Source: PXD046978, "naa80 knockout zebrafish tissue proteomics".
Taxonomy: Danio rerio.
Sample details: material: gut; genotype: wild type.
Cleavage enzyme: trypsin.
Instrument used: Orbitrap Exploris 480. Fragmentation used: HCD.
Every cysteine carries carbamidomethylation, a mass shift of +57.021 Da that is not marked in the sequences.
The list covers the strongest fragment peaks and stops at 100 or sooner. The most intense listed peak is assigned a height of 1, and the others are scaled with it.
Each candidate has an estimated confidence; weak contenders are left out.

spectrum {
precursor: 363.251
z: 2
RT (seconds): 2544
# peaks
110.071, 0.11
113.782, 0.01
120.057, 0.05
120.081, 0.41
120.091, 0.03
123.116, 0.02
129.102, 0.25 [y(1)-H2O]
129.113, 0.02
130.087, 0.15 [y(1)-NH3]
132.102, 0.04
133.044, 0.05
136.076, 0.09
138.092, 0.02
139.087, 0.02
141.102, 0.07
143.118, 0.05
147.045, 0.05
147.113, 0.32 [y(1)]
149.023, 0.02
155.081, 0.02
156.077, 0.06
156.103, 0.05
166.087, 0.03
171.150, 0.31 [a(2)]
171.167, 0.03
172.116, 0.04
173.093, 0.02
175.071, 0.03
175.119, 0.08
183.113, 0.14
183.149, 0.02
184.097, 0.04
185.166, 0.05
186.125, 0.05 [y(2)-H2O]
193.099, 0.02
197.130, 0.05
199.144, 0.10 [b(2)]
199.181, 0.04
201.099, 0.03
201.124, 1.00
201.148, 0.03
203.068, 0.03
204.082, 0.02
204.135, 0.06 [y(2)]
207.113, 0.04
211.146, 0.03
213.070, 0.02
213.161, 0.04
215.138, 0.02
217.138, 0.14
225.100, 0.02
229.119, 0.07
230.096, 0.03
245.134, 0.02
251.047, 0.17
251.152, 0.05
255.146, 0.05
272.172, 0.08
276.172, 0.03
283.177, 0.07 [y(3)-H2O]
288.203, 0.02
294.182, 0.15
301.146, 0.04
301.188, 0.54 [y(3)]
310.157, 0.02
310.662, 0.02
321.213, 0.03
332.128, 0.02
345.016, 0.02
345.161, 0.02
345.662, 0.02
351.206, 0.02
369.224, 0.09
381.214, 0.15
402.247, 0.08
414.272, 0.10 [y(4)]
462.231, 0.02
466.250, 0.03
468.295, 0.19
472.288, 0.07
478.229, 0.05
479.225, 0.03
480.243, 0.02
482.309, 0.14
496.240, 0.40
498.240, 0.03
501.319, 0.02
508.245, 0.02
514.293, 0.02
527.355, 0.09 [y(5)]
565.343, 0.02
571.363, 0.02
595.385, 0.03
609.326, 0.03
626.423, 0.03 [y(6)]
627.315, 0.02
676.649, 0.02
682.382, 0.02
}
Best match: VVILPGK (prob. 98%)
PTMs: none
Molecular formula: C35H64N8O8
Calculated monoisotopic mass: 724.4847 Da
Share of listed intensity explained: 27%
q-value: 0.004
Measured neutral mass: 724.487 Da